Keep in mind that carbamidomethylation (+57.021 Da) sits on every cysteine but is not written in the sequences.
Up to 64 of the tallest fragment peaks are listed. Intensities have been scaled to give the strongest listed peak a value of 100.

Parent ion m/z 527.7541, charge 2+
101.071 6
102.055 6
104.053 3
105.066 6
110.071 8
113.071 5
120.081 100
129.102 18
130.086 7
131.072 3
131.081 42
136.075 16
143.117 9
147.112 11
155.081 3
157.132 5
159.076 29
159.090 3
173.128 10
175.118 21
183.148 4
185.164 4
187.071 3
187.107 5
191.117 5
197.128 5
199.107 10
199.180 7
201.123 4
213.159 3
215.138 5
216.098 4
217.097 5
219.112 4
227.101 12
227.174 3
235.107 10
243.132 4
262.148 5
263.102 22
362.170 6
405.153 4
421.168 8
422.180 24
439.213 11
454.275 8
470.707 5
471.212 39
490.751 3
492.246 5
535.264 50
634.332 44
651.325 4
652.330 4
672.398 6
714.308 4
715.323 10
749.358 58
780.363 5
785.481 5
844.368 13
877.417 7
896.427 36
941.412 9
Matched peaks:
120.081	imm F
131.081	a2
159.076	b2
175.118	y1
185.164	VL-28 internal
191.117	AF-28 internal
213.159	VL internal
219.112	AF internal
235.107	FD-28 internal
262.148	y2
263.102	FD internal
362.170	FDV internal
405.153	y3-17
421.168	b4
422.180	y3
535.264	y4
634.332	y5
749.358	y6
896.427	y7
Best match: SAFDVLCSR, 0.99
Chemical formula: C44H71N13O15S
Calculated mass: 1053.4913 Da
Precursor mass error: +2.2 ppm
Intensity explained: 59%
Cleavages seen: 7 of 8
From protein: Uncharacterized protein (AXG93_3524s1170, A0A176WU26)
Position in protein: 990-998
Observed mass: 1053.494 Da
Order taken from the database: S1-A2

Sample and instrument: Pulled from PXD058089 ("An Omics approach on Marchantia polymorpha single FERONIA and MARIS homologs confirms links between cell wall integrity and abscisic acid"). Organism of origin: Marchantia polymorpha. Conditions of this sample: run type: fraction series; material: thallus with rhizoids; pooled conditions: Tak-1, Tak-2, Mpfer-1, Mpmri-1; extract: strong cation exchange fractionation; fraction: SCX fraction 8. For digestion, trypsin was used. Data were collected with HCD fragmentation on Q Exactive Plus.